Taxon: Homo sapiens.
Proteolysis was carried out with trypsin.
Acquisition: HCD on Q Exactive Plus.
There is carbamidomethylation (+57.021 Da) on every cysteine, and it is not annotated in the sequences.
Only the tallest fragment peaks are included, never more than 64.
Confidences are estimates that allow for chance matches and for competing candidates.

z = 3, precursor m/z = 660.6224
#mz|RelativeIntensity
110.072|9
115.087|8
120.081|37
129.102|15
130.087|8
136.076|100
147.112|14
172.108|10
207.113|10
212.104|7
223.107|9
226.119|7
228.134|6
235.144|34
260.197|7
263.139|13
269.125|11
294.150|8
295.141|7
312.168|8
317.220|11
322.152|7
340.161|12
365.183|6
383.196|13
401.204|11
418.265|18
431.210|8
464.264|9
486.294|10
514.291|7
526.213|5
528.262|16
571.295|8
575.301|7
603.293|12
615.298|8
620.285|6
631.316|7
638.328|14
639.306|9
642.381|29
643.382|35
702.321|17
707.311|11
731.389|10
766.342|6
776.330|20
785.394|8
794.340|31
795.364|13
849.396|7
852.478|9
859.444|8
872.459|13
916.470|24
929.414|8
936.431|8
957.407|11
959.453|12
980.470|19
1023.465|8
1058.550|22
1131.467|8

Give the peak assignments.
147.11 -> y1 +K, 294.15 -> y2 +M[Oxidation], 431.21 -> y3 +H, 528.26 -> y4 +P, 615.30 -> y5 +S, 702.32 -> y6 +S, 849.40 -> y7 +F, 936.43 -> y8 +S, 1023.47 -> y9 +S, 620.29 -> b5, 707.31 -> b6 +S, 794.34 -> b7 +S, 957.41 -> b8 +Y, 1131.47 -> b10 +SS, 129.10 -> y1-H2O, 130.09 -> y1-NH3, 464.26 -> y4-CH4SO, 638.33 -> y6-CH4SO, 785.39 -> y7-CH4SO, 776.33 -> b7-H2O, 929.41 -> a8, 322.15 -> internal SPH, 110.07 -> imm H, 120.08 -> imm F, 136.08 -> imm Y

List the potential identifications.
GRENYSSYSSFSSPHM[Oxidation]K
Reliability: confident, 99%
Alternative assignments: none in contention

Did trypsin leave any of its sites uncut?
1 found, after R2.

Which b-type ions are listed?
b5, b6, b7, b8 and b10.

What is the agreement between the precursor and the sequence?
Taking 660.6233 as the calculated m/z, the error equals -1.3 ppm.